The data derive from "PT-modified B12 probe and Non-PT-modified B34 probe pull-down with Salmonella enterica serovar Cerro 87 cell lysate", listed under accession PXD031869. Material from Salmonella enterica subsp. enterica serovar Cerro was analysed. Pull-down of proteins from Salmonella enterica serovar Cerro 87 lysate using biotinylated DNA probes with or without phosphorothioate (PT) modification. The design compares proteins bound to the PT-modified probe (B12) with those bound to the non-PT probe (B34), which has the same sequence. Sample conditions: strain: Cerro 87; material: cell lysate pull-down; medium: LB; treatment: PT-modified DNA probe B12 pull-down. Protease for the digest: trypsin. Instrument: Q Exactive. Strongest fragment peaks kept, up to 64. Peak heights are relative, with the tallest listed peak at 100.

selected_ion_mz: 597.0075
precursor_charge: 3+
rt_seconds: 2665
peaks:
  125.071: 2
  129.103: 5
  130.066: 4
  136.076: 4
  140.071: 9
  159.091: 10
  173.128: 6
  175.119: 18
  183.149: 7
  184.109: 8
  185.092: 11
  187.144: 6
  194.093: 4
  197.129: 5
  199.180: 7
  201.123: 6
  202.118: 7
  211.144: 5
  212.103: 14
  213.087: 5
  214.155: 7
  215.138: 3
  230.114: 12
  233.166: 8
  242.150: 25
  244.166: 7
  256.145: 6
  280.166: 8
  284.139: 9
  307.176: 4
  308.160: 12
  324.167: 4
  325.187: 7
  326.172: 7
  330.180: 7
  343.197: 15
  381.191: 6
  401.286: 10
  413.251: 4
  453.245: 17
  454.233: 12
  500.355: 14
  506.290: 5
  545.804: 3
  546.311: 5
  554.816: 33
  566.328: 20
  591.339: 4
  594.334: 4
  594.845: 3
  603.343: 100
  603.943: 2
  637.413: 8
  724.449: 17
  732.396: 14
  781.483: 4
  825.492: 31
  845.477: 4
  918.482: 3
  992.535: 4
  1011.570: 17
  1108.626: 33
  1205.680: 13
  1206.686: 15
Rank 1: QTLQLPPWTSHVIIR
Conf.: 0.99
Alternatives: none in contention
PTMs: none
Chemical formula: C83H133N23O21
Bond coverage: 11 of 14
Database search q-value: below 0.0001
Measured neutral mass: 1788.001 Da
Order taken from the database: Q1-T2, Q4-L5
Interpreted peaks:
  603.343 y10^2
  1108.626 y9
  554.816 y9^2
  825.492 y7
  242.150 int(LQ)
  566.328 b5-18
  175.119 y1
  1011.570 y8
  724.449 y6
  453.245 b4-18
  1206.686 y10+i
  343.197 b3
  212.103 b2-18
  500.355 y4
  1205.680 y10
  454.233 b4-17
  230.114 b2
  401.286 y3
  159.091 imm(W)
  284.139 int(PW)
  637.413 y5
  325.187 b3-18
  326.172 b3-17
  183.149 int(LP-28)
  202.118 a2
  214.155 int(LQ-28)
  256.145 int(PW-28)
  381.191 int(PPW)
  187.144 int(TL-28)
  506.290 y8^2
  197.129 int(TL-18)
  211.144 int(LP)
  213.087 b2-17
  594.334 y10-18^2
  591.339 parent-17^3
  413.251 y7^2
  324.167 int(SHV)
  215.138 int(TL)